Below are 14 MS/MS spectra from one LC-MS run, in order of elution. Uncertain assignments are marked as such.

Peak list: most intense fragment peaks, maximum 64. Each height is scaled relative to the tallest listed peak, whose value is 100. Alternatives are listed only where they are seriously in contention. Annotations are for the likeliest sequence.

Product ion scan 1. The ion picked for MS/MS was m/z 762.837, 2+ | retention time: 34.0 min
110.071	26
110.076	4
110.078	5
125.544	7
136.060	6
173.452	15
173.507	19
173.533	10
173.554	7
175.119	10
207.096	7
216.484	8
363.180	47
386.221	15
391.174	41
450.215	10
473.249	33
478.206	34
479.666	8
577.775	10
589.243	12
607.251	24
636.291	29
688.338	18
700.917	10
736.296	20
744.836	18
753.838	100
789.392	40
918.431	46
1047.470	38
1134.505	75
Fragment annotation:
immonium H 110.07
y1 175.12
a4 363.18
y3 386.22
b4 391.17
a5 450.22
y4 473.25
b5 478.21
b6-H2O 589.24
b6 607.25
y11(2+) 636.29
y6 688.34
b7 736.30
precursor-H2O(2+) 753.84
y7 789.39
y8 918.43
y9 1047.47
y10 1134.51
Match: VN(-17.03)GHSEETSQSPNR
Certainty: 70%
Neutral mass: 1523.659 Da

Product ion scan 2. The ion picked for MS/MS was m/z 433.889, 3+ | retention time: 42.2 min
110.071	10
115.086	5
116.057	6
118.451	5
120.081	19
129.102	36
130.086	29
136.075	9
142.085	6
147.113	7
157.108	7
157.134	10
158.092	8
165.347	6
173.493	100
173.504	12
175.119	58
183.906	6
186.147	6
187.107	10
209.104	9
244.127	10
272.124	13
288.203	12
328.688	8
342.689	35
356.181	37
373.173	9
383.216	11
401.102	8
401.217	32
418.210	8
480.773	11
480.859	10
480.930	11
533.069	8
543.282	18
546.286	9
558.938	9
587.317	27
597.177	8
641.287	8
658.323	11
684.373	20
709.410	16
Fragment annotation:
y1-H2O 157.11
y1-NH3 158.09
y1 175.12
b2 244.13
b3 373.17
y3 401.22
b5 543.28
y5-NH3 641.29
y5 658.32
Match: GK(+58.01)EAVVQEPER
Certainty: 70%
Neutral mass: 1298.645 Da

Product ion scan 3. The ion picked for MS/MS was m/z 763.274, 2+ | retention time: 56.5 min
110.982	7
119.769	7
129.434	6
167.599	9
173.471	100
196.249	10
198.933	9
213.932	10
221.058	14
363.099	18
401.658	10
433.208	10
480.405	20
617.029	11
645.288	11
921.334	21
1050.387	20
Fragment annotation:
a2 221.06
b3 363.10
y4 433.21
y6 645.29
y8 921.33
y9 1050.39
Match: SC(+58.01)NLEDC(+58.01)PDNN(+0.98)GK
Certainty: 65%
Also possible: SC(+58.01)NLEDC(+58.01)PDN(+0.98)NGK [20%]
The doubt is over which residue is modified.
Neutral mass: 1524.533 Da

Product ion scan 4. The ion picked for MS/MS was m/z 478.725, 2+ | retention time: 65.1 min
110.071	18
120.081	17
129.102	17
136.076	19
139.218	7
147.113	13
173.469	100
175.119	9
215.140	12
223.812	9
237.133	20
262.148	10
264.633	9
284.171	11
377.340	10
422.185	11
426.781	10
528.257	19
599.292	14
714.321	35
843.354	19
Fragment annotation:
immonium H 110.07
y1 175.12
a2 215.14
y2 262.15
y4(2+) 264.63
y7(2+) 422.19
y4 528.26
y5 599.29
y6 714.32
y7 843.35
Match: IEDAHESR
Certainty: 99%
Intensity explained: 40%
Neutral mass: 955.435 Da
Peptide ends: one end was not made by the enzyme
Order not shown by the fragments: H5-E6

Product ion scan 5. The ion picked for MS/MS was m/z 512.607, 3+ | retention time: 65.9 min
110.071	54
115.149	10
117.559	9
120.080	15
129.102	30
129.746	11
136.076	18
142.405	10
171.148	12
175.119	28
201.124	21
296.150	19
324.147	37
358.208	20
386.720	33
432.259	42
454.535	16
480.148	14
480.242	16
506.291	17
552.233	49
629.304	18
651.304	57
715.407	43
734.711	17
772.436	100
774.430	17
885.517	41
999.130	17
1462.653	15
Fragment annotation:
immonium H 110.07
y1 175.12
a2 296.15
b2 324.15
y6(2+) 358.21
y7(2+) 386.72
y4 432.26
b5 552.23
b6 651.30
y6 715.41
y7 772.44
y8 885.52
Match: HWGGNVLGPK(+58.01)SVAR
Certainty: 75%
Neutral mass: 1534.799 Da

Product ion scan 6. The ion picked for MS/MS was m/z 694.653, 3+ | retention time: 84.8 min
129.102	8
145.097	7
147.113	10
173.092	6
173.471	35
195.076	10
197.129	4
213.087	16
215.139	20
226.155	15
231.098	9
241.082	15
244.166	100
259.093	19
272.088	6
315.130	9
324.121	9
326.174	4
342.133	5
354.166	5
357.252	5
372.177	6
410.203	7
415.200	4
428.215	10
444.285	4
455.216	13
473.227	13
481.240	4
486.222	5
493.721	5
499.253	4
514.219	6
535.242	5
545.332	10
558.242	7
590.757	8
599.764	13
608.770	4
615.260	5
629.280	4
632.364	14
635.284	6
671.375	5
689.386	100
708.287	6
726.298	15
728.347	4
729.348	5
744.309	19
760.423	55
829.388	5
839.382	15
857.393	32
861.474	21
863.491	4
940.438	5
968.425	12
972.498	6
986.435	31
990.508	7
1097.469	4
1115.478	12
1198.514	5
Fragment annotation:
y1-H2O 129.10
y1 147.11
y2-H2O 226.16
y2 244.17
y3 357.25
b6 708.29
y13-H2O(2+) 729.35
y17-H2O(2+) 968.43
Match: QDFESTDESEDIESLIPK
Certainty: 35%
Neutral mass: 2080.937 Da

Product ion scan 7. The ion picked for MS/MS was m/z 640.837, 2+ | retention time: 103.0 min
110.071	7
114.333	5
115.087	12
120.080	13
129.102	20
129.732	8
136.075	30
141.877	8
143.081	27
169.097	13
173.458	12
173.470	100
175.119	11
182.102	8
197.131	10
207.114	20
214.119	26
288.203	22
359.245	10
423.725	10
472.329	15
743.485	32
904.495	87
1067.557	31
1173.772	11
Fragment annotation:
a2 115.09
immonium Y 136.08
b2 143.08
y1 175.12
b3 214.12
y3 359.25
y4 472.33
y7 743.49
y8 904.50
y9 1067.56
Match: AAAYC(+58.01)TGLLLAR
Certainty: 99%
Intensity explained: 51%
Neutral mass: 1279.659 Da
Peptide ends: one end was not made by the enzyme
Order not shown by the fragments: T6-L8, L10-A11

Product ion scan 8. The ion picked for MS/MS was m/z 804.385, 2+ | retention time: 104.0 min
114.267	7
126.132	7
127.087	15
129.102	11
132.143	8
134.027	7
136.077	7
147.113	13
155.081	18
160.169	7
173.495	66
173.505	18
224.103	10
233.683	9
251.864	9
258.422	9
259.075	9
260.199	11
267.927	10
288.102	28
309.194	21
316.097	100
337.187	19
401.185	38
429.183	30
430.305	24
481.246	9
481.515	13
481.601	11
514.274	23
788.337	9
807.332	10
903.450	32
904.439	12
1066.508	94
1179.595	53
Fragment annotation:
a2 127.09
y1-H2O 129.10
immonium Y 136.08
y1 147.11
b2 155.08
int PC(+58.01) 259.08
y2 260.20
a3 288.10
b3 316.10
a4 401.19
b4 429.18
y4 430.31
y8 903.45
y9 1066.51
y10 1179.60
Match: GPC(+58.01)IIYNEDN(+0.98)GIIK
Certainty: 90%
Also possible: GPC(+58.01)IIYN(+0.98)EDNGIIK [10%]
The doubt is over which residue is modified.
Intensity explained: 62%
Neutral mass: 1606.755 Da
Order not shown by the fragments: G1-P2, N7-N10, G11-I12

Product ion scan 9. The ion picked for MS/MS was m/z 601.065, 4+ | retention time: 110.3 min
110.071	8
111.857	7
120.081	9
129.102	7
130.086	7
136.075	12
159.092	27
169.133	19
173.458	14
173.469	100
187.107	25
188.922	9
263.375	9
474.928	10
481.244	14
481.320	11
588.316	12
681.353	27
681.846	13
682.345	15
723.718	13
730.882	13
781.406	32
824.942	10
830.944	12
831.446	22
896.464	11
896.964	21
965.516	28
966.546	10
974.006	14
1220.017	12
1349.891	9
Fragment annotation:
a2 187.11
y9(2+) 588.32
y11(2+) 681.35
y12(2+) 730.88
y13(2+) 781.41
y14(2+) 830.94
y14(2+) 13C 831.45
Match: DVQIGDIVTVGEC(+58.01)RPLSK(+58.01)TVR
Certainty: 35%
Neutral mass: 2400.231 Da

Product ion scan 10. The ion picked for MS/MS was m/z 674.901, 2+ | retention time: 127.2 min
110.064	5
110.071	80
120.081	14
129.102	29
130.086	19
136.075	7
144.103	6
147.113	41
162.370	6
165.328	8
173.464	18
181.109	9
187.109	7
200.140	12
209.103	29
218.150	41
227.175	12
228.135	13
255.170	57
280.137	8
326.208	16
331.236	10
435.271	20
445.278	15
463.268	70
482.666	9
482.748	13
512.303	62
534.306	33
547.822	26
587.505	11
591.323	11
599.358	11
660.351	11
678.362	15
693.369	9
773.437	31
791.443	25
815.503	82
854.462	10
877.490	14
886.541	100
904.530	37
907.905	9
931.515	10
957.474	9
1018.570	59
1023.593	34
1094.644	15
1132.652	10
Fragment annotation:
immonium H 110.07
y1-H2O 129.10
y1-NH3 130.09
y1 147.11
int AH-CO 181.11
y2-H2O 200.14
int AH 209.10
y2 218.15
a2 227.18
int LN 228.14
b2 255.17
b3 326.21
y3 331.24
a4 435.27
y4 445.28
b4 463.27
y10(2+) 512.30
b5 534.31
y11(2+) 547.82
b6 591.32
b7-H2O 660.35
b7 678.36
b8-H2O 773.44
b8 791.44
y8 815.50
y9 886.54
b9 904.53
b10 1018.57
y10 1023.59
y11 1094.64
Match: (+27.99)-LIAHAGSLLNLAK
Certainty: 90%
Intensity explained: 84%
Neutral mass: 1347.787 Da
Order not shown by the fragments: L1-I2

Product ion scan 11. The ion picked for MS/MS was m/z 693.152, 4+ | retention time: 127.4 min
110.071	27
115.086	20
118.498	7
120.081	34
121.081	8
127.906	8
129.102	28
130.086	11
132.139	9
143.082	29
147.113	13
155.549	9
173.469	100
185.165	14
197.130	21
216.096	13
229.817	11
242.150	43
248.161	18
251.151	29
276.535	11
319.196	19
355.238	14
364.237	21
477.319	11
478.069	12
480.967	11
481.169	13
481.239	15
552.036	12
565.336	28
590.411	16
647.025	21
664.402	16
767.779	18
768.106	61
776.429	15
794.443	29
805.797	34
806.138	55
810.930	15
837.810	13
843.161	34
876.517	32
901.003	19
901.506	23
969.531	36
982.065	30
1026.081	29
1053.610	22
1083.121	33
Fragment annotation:
immonium H 110.07
a2 115.09
immonium F 120.08
y1-H2O 129.10
y1-NH3 130.09
b2 143.08
y1 147.11
b3 242.15
y2 248.16
y3 319.20
b4 355.24
int LLH 364.24
int LLHL 477.32
y5 565.34
y6 664.40
y14(2+) 794.44
y22(3+) 843.16
y16(2+) 901.00
y16(2+) 13C 901.51
y17(2+) 969.53
y18(2+) 1026.08
Match: AAVLLHLLHNVVRPQDQTVVFVATK with an M+1 precursor
Certainty: 55%
Also possible: AAVLLHLLHN(+0.98)VVRPQDQTVVFVATK [15%]
Deamidation and a 13C precursor both add about 1 Da.
Neutral mass: 2768.579 Da (M+1 peak)

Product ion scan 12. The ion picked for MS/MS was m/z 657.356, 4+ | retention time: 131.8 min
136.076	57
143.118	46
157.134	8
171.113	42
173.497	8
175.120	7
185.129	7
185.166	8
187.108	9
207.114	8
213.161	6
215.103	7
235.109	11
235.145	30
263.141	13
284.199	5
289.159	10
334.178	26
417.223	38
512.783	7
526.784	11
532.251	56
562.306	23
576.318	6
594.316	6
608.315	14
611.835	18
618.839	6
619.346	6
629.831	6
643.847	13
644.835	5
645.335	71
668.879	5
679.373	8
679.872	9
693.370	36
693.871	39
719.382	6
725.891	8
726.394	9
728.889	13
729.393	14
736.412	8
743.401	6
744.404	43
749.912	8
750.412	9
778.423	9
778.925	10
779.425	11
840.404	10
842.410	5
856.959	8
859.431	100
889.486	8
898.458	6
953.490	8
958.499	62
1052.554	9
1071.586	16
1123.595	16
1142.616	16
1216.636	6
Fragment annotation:
immonium Y 136.08
a2 143.12
int AI-CO 157.13
b2 171.11
y1 175.12
int AI 185.13
int LV-CO 185.17
int VS 187.11
int AY-CO 207.11
int LV 213.16
int VD 215.10
int AY 235.11
int YV-CO 235.15
int YV 263.14
int LVA 284.20
b3 334.18
y3 417.22
y4 532.25
y5 645.34
b13(2+) 693.37
b13(2+) 13C 693.87
y6-H2O 726.39
y6 744.40
b15(2+) 778.42
b15(2+) 13C 778.93
b15(2+) 13C2 779.43
y7-NH3 842.41
y7 859.43
y8 958.50
y9 1071.59
y10 1142.62
Match: VAYVSFGPHAGK(+58.01)LVAIVDVIDQNR
Certainty: 65%
Neutral mass: 2625.395 Da

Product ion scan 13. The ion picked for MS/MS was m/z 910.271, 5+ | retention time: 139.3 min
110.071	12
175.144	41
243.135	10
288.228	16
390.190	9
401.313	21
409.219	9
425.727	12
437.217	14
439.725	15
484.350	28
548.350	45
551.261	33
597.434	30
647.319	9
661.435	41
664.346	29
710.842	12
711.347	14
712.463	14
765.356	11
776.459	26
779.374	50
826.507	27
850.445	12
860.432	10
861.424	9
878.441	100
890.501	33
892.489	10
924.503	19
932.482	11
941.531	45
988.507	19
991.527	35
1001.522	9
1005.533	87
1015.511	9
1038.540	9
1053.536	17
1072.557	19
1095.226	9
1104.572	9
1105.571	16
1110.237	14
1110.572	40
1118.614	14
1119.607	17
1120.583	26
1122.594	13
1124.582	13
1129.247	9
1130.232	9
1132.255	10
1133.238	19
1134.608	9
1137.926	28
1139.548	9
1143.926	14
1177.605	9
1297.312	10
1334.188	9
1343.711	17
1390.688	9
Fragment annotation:
immonium H 110.07
y6(2+) 390.19
y7(2+) 439.73
y6 779.37
y7-H2O 860.43
y7-NH3 861.42
y7 878.44
y8 991.53
y30(3+) 1134.61
Match: GEVYQLDILDTSGNHPFPAMRRLSILTGDVFILVFS(+27.99)LDNR
Certainty: 35%
Neutral mass: 4546.319 Da

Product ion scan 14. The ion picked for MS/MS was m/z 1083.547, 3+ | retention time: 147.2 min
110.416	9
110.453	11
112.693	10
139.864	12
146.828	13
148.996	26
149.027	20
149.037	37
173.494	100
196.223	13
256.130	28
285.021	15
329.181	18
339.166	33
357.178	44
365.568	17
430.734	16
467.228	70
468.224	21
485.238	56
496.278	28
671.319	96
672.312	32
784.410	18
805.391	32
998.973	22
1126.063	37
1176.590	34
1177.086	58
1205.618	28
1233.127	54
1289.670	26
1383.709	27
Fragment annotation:
b2 256.13
a3 329.18
b3-H2O 339.17
b3 357.18
b4-H2O 467.23
b4 485.24
y4 496.28
b5 671.32
b6 784.41
y7 805.39
y21(2+) 1126.06
y22(2+) 1176.59
y22(2+) 13C 1177.09
y11 1205.62
y23(2+) 1233.13
y24(2+) 1289.67
Match: (+27.99)-INTQWLLTSGTTEANAWKSTLVGHDTFTK
Certainty: 40%
Neutral mass: 3247.619 Da

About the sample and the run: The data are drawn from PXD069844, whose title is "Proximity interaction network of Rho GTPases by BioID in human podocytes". The specimen is from Homo sapiens. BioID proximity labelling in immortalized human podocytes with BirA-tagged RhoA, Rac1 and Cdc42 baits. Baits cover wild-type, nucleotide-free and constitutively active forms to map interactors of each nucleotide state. Sample details: material: immortalized podocytes, streptavidin pulldown. The sample was digested using trypsin. The instrument used was Orbitrap Fusion.